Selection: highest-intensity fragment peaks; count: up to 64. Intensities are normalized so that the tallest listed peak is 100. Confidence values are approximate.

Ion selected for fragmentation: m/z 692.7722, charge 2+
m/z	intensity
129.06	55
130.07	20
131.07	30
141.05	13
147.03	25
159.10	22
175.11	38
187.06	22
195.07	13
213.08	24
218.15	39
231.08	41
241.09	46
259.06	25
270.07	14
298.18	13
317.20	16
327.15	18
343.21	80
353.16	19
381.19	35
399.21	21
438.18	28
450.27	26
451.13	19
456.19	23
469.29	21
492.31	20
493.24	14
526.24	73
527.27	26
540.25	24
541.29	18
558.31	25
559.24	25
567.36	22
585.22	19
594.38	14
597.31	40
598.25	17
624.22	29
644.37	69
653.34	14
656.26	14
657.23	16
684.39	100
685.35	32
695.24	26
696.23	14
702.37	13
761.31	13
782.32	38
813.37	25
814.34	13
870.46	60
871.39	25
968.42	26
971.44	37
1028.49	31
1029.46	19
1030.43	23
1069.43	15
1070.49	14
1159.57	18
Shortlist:
1. EEGTGESAGGS[+79.9663]PAR (99%)
Modified residues: phosphorylation on S11; Formula: C50H82N17O27P; Protein: Syntaphilin (Snph, Q80U23); Measured neutral mass: 1383.530 Da; Residues whose order the peaks leave open: G5-E6, G10-S11, P12-A13
Annotation: y1 = 175.11; y3 = 343.21; y5 = 567.36; y6 = 624.22; y7 = 695.24; y8 = 782.32; y10 = 968.42; y11 = 1069.43; b2 = 259.06; b8 = 761.31; y5-H3PO4 = 469.29; y6-H3PO4 = 526.24; y7-H3PO4 = 597.31; y9-H3PO4 = 813.37; y10-H3PO4 = 870.46; y11-H3PO4 = 971.44; y12-H3PO4 = 1028.49; b2-H2O = 241.09; b3-H2O = 298.18; b4-H2O = 399.21; b5-H2O = 456.19; b6-H2O = 585.22; a2 = 231.08; y6-H3PO4 iso1 = 527.27; y7-H3PO4 iso1 = 598.25; y7 iso1 = 696.23; y9-H3PO4 iso1 = 814.34; y10-H3PO4 iso1 = 871.39; y12-H3PO4 iso1 = 1029.46

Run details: Sample source (organism): Mus musculus. Spectrometer: Orbitrap Fusion Lumos. Fragment masses are of low resolution, good to about 0.5 m/z.